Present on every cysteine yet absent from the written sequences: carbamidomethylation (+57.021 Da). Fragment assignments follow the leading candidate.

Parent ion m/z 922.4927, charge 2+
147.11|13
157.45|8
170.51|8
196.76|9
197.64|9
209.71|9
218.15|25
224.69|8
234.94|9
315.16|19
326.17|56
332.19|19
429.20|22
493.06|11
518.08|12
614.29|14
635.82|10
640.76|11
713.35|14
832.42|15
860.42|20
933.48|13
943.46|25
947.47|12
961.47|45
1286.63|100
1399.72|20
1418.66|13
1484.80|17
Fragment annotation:
m/z 147.11: y1 +K
m/z 218.15: y2 +A
m/z 332.19: y3 +N
m/z 614.29: b5
m/z 713.35: b6 +V
m/z 860.42: b7 +F
m/z 961.47: b8 +T
m/z 1286.63: b11 +PID
m/z 1399.72: b12 +L
m/z 315.16: y3-NH3
m/z 943.46: b8-H2O
m/z 832.42: a7
m/z 326.17: int(PID)
Potential peptides:
- VRDNEVFTPIDLINAK: high, 99%
Modified residues: none | Calculated mass: 1842.9840 Da | Intensity explained: 68% | Bond coverage: 9 of 15 | Source protein: DNA-directed RNA polymerase subunit beta (rpoB, A5FIJ3) | Protein positions: 441-456 | Taxon: Flavobacterium johnsoniae | Measured neutral mass: 1842.971 Da | Residues the ladder does not order: V1-E5, P9-D11

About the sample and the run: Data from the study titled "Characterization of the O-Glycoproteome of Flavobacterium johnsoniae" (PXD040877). This sample is of Flavobacterium johnsoniae UW101 origin. Conditions of this sample: strain: UW101; material: soluble fraction; extract: SDS-PAGE gel bands, trypsin digest. The protease here was trypsin. Which instrument? Orbitrap Fusion Lumos.